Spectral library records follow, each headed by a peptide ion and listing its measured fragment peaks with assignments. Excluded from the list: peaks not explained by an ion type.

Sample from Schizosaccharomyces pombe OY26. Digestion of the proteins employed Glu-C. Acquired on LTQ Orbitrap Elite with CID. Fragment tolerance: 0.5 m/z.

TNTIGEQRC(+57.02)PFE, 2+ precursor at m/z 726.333
299.1	152 <b3-H2O>
317.1	100 <b3>
392.2	211 <y3>
412.2	116 <b4-H2O>
552.2	184 <y4>
553.3	77 <y4 isotope>
579.3	69 <b10^2+>
610.0	112 <y10-H2O^2+>
618.9	130 <y10^2+>
652.9	230 <b11^2+>
691.3	74 <y5-NH3>
819.4	62 <y6-NH3>
836.4	330 <y6>
837.4	110 <y6 isotope>
900.5	258 <b8>
901.4	83 <b8 isotope>
965.4	163 <y7>
1004.5	66 <y8-H2O>
1022.5	1000 <y8>
1023.4	361 <y8 isotope>
1043.4	59 <b9-NH3>
1060.5	459 <b9>
1061.5	210 <b9 isotope>
1135.6	217 <y9>
1136.5	89 <y9 isotope>
1236.5	78 <y10>
Assignment confidence: 0.99

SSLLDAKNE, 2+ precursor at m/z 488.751
245.0	94 <y2-NH3>
262.1	65 <y2>
270.1	483 <b3-H2O>
288.1	300 <b3>
373.2	151 <y3-NH3>
383.2	66 <b4-H2O>
390.2	110 <y3>
461.3	373 <y4>
516.3	95 <b5>
558.2	53 <y5-H2O>
559.2	101 <y5-NH3>
569.2	70 <b6-H2O>
576.3	1000 <y5>
577.2	214 <y5 isotope>
587.5	106 <b6>
672.3	74 <y6-NH3>
689.4	618 <y6>
690.5	171 <y6 isotope>
715.3	98 <b7>
802.5	179 <y7>
803.6	62 <y7 isotope>
829.4	123 <b8>
830.4	76 <b8 isotope>
Assignment confidence: 0.99

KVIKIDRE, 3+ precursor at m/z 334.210
211.1	112 <b2-NH3>
266.6	125 <y4^2+>
285.6	293 <b7^3+ or y7-H2O^3+>
304.2	69 <y2>
387.3	333 <y6^2+>
419.2	338 <y3>
420.3	56 <y3 isotope>
436.9	1000 <y7^2+>
532.3	249 <y4>
533.3	65 <y4 isotope>
660.4	103 <y5>
661.4	44 <y5 isotope>
Assignment confidence: 0.99

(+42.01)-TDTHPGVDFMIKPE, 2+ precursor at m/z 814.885
245.0	340 <y2>
373.3	129 <y3>
479.2	154 <b4-H2O>
497.2	229 <b4>
635.4	74 <y11^2+>
685.9	189 <y12^2+>
722.2	72 <a7>
732.3	68 <b7-H2O>
741.6	139 <b13^2+>
750.4	105 <b7>
764.4	160 <y6>
865.4	290 <b8>
866.4	81 <b8 isotope>
879.6	101 <y7>
1012.4	204 <b9>
1013.5	123 <b9 isotope>
1132.6	907 <y10>
1133.6	579 <y10 isotope>
1143.5	405 <b10>
1144.6	248 <b10 isotope>
1238.6	71 <b11-H2O>
1256.7	1000 <b11>
1257.7	624 <b11 isotope>
1384.7	810 <b12>
1385.7	567 <b12 isotope>
Assignment confidence: 0.99